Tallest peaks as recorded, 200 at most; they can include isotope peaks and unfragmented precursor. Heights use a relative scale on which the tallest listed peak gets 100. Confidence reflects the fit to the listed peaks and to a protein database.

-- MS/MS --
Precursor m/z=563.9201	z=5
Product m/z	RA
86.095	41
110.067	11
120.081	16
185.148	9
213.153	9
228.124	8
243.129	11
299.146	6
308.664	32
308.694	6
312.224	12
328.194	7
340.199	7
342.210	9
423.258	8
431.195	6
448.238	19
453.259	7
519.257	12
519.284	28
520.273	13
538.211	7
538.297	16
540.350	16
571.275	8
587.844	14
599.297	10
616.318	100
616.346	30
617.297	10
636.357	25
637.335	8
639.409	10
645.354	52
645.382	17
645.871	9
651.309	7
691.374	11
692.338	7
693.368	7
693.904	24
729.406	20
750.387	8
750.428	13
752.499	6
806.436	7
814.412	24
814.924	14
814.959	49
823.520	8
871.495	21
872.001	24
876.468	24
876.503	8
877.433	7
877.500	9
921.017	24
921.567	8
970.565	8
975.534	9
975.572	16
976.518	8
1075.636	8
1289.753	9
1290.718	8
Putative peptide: KAQLVVIAHDVDPIELVVFLPALC(+57.02)R 99%
Theoretical neutral mass: 2814.5830 Da
Precursor error: -6.7 ppm
Share of listed intensity explained: 59%
Protein match: Large ribosomal subunit protein eL8 (RPL7A, P62424)
Location: 151-175
Organism: Homo sapiens
Measured neutral mass: 2814.564 Da
Fragment matches: 86.095 -> immonium L/I, 120.081 -> immonium F, 308.664 -> y5²⁺, 312.224 -> internal-LVV, 328.194 -> b3, 448.238 -> y3, 540.350 -> b5, 587.844 -> b11²⁺, 599.297 -> y5-NH3, 616.318 -> y5, 636.357 -> b12-H2O²⁺, 639.409 -> b6, 645.354 -> b12²⁺, 693.904 -> b13²⁺, 729.406 -> y6, 750.428 -> b14²⁺, 752.499 -> b7, 806.436 -> b15-NH3²⁺, 814.959 -> b15²⁺, 823.520 -> b8, 871.495 -> b16²⁺, 872.001 -> b16²⁺ isotope, 876.468 -> y7, 921.017 -> b17²⁺, 970.565 -> b18²⁺, 975.534 -> y8, 1075.636 -> b10

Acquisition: Material from Homo sapiens was analysed. Proteins were subjected to digestion with trypsin. Mass spectrometer used: TripleTOF 5600.